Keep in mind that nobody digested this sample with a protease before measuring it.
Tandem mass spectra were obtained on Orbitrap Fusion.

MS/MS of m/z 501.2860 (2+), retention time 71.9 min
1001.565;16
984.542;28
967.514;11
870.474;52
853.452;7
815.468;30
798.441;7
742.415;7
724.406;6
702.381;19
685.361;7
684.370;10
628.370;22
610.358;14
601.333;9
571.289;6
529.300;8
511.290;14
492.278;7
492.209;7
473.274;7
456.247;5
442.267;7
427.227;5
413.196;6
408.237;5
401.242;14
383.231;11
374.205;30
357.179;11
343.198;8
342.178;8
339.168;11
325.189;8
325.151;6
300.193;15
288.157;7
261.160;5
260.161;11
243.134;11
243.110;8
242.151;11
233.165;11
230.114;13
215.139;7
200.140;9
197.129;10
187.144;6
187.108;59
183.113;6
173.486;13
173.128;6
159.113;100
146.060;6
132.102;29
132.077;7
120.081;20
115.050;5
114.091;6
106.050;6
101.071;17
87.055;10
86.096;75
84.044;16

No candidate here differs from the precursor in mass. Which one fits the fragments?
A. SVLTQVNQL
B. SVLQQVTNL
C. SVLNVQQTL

A, namely SVLTQVNQL. b and y ions matched: 14 for A, 6 for B and 6 for C.

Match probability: 99%
Fragment annotation:
mz,ion
84.044,imm Q-NH3
86.096,imm L/I
87.055,imm N
101.071,imm Q
114.091,y1-H2O
132.102,y1
159.113,a2
187.108,b2
187.144,internal LT-CO
197.129,internal LT-H2O
215.139,internal LT
230.114,internal TQ
242.151,y2-H2O
243.110,internal NQ
243.134,y2-NH3
260.161,y2
300.193,b3
325.189,internal LTQ-H2O
342.178,internal QVN
343.198,internal LTQ
357.179,y3-NH3
374.205,y3
383.231,b4-H2O
401.242,b4
442.267,internal VLTQ
456.247,y4-NH3
473.274,y4
492.278,precursor-H2O++
511.290,b5-H2O
529.300,b5
601.333,y5
610.358,b6-H2O
628.370,b6
684.370,y6-H2O
685.361,y6-NH3
702.381,y6
724.406,b7-H2O
742.415,b7
798.441,y7-NH3
815.468,y7
853.452,b8-NH3
870.474,b8
1001.565,precursor